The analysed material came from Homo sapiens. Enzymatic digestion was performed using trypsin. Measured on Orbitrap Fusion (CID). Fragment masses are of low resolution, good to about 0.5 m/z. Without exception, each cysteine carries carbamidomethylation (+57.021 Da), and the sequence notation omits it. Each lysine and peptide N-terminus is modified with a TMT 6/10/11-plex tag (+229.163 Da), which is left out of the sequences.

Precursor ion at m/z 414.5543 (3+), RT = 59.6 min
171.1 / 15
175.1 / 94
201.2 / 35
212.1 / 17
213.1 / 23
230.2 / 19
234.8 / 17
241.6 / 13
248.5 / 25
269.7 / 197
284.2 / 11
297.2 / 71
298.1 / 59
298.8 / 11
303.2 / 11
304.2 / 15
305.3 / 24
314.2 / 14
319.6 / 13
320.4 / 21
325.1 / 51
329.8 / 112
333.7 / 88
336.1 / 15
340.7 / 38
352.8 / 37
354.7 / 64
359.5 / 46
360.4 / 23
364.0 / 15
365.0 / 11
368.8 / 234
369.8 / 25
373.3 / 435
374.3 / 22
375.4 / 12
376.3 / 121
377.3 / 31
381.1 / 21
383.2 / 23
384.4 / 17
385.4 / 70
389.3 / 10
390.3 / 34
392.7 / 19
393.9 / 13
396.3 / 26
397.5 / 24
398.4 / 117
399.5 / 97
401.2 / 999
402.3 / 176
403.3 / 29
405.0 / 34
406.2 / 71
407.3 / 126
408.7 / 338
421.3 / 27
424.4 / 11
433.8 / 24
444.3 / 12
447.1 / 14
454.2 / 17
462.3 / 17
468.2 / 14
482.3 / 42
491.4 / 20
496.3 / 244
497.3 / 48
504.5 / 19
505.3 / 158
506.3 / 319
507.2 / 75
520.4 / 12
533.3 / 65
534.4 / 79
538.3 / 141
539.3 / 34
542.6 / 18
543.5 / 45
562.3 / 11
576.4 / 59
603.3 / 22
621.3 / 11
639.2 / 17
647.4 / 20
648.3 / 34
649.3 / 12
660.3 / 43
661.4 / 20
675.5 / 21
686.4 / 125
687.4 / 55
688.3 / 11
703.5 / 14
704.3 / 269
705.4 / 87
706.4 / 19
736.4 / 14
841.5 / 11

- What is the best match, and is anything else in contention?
  FEPTHPER, probability 0.99

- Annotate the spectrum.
  175.1 is y1; 269.7 is y4++; 368.8 is y6++; 383.2 is y3-H2O; 401.2 is y3; 402.3 is y3 13C; 408.7 is parent-H2O+++; 421.3 is b5++; 506.3 is b2; 507.2 is b2 13C; 534.4 is b7++; 538.3 is y4; 539.3 is y4 13C; 603.3 is b3; 686.4 is b4-H2O; 687.4 is b4-H2O 13C; 704.3 is b4; 705.4 is b4 13C

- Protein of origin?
  Sodium bicarbonate cotransporter 3 (SLC4A7, Q9Y6M7), residues 891 to 898.